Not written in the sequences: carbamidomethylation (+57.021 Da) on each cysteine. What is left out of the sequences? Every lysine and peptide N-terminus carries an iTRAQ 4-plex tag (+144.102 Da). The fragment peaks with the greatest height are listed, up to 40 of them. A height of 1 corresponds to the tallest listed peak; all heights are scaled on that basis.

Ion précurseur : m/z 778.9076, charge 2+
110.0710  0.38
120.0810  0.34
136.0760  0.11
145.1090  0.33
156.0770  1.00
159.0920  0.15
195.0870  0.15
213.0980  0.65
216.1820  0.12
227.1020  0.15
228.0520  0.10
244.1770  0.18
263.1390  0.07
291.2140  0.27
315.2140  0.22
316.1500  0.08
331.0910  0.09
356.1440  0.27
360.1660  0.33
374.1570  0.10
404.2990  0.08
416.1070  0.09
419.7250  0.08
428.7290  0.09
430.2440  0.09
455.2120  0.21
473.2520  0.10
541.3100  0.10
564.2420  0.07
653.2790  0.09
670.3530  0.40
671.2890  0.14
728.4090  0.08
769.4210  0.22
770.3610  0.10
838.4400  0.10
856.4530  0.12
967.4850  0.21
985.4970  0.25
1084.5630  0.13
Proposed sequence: VAPEEVSEVIFGH, probability 99%
PTMs: only the fixed ones
Molecular formula: C68[13C]3H109N16[15N]O22
Mass error: +0.2 ppm
Backbone bonds with an ion: 11 of 12
Specificity: one end was not made by the enzyme
Assigned peaks: {"110.0710": "imm. H", "120.0810": "imm. F", "145.1090": "tag ion", "156.0770": "y1", "195.0870": "y2-H2O", "213.0980": "y2", "216.1820": "a1", "227.1020": "int(PE)", "244.1770": "b1", "315.2140": "b2", "316.1500": "int(EVS)", "356.1440": "int(PEE)", "360.1660": "y3", "455.2120": "int(PEEV)", "473.2520": "y4", "541.3100": "b4", "670.3530": "b5", "671.2890": "int(PEEVSE)", "769.4210": "b6", "838.4400": "b7-H2O", "856.4530": "b7", "967.4850": "b8-H2O", "985.4970": "b8", "1084.5630": "b9"}

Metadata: The sample was prepared from Mus musculus. Sample conditions: material: sperm; itraq mix: Cmtm4 knockout and wild type. Proteins were proteolysed with trypsin. Data were collected on Q Exactive.